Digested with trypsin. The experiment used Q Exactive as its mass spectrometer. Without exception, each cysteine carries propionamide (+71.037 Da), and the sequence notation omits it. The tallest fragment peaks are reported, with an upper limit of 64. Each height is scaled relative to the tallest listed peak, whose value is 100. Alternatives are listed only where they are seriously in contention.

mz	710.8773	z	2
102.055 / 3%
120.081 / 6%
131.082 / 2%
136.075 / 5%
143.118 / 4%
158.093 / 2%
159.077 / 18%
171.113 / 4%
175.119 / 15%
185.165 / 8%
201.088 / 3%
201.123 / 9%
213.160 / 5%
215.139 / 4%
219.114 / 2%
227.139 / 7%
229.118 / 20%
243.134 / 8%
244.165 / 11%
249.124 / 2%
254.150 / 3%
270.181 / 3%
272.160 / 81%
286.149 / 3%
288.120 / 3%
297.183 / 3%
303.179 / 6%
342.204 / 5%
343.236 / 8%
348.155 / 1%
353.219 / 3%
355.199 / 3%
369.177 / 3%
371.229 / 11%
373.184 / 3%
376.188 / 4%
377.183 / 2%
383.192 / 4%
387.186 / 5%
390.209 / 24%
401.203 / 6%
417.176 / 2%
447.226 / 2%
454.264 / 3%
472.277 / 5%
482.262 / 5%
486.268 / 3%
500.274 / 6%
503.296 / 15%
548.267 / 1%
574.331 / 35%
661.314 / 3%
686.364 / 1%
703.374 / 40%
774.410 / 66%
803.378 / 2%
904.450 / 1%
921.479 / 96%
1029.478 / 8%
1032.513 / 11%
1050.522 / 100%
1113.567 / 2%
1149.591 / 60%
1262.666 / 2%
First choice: TGIVEFAEALSQR
Estimated confidence: near certain, 99%
Mods: none
Molecular formula: C62H101N17O21
Precursor mass error: +3.0 ppm
Backbone bonds with an ion: 11 of 12
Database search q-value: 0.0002
Observed mass: 1419.740 Da
Residues whose order the peaks leave open: T1-G2
Interpreted peaks: 1050.52 = y9; 921.48 = y8; 272.16 = b3; 774.41 = y7; 1149.59 = y10; 703.37 = y6; 574.33 = y5; 390.21 = y3; 229.12 = VE internal; 159.08 = b2; 175.12 = y1; 503.30 = y4; 1032.51 = y9-H2O; 244.17 = a3; 371.23 = b4; 201.12 = LS internal; 185.17 = IV-CO internal; 343.24 = a4; 120.08 = Imm-F; 401.20 = EALS internal; 500.27 = b5; 303.18 = y2; 472.28 = a5; 213.16 = IV internal; 482.26 = b5-H2O; 342.20 = IVE internal; 376.19 = VEF internal; 143.12 = GI-CO internal; 171.11 = GI internal; 373.18 = y3-NH3; 254.15 = b3-H2O; 286.15 = y2-NH3; 201.09 = AE internal; 270.18 = GIV internal; 486.27 = y4-NH3; 102.06 = Imm-E; 353.22 = b4-H2O; 219.11 = FA internal; 1262.67 = y11; 131.08 = a2; 158.09 = y1-NH3; 447.23 = VEFA internal; 904.45 = y8-NH3; 348.16 = EFA internal